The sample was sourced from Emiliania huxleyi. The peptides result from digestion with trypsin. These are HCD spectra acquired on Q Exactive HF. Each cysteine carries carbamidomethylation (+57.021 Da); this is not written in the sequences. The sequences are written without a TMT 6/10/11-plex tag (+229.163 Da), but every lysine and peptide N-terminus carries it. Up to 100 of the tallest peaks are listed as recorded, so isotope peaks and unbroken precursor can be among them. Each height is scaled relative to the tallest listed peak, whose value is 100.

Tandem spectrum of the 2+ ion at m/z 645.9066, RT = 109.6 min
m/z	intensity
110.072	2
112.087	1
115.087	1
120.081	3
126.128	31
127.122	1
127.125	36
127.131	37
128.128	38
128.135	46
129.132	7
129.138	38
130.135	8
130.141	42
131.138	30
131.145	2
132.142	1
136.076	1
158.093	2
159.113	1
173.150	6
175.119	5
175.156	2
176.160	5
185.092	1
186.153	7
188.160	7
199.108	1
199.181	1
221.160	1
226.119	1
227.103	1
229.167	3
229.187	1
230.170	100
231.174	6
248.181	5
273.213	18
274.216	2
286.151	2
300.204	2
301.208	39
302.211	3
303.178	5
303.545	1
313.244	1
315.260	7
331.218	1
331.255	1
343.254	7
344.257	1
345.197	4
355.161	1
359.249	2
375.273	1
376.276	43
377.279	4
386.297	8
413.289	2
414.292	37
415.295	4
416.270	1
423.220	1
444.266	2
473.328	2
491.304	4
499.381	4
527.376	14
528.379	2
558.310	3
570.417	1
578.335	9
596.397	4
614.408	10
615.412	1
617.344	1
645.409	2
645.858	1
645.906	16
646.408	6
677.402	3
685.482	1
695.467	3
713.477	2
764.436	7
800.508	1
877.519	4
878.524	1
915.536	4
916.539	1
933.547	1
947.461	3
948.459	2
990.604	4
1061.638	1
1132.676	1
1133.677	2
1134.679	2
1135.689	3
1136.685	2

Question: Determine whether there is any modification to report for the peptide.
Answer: Nope.

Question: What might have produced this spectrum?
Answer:
1. ALISVSDK (0.98)

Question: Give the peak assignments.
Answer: 230.170 is tag ion, 128.135 is tag reporter, 376.276 is y(1), 130.141 is tag reporter, 301.208 is b(1), 128.128 is tag reporter, 129.138 is tag reporter, 127.131 is tag reporter, 414.292 is b(2), 127.125 is tag reporter, 126.128 is tag reporter, 131.138 is tag reporter, 273.213 is a(1), 645.906 is precursor++, 527.376 is b(3), 614.408 is b(4), 578.335 is y(3), 386.297 is a(2), 130.135 is tag reporter, 764.436 is y(5), 129.132 is tag reporter, 231.174 is tag ion iso1, 646.408 is precursor++ iso1, 877.519 is y(6), 499.381 is a(3), 915.536 is b(7), 377.279 is y(1) iso1, 415.295 is b(2) iso1, 990.604 is y(7), 491.304 is y(2), 596.397 is b(4)-H2O, 695.467 is b(5)-H2O, 302.211 is b(1) iso1, 677.402 is y(4), 528.379 is b(3) iso1, 274.216 is a(1) iso1, 131.145 is tag reporter, 359.249 is y(1)-NH3, 713.477 is b(5), 615.412 is b(4) iso1, 916.539 is b(7) iso1, 878.524 is y(6) iso1, 800.508 is b(6), 685.482 is a(5), 132.142 is tag reporter iso1, 127.122 is tag reporter

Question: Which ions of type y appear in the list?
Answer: y1, y2, y3, y4, y5, y6 and y7.

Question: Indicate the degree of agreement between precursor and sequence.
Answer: Taking 645.9053 as the calculated m/z, the error equals +2.0 ppm.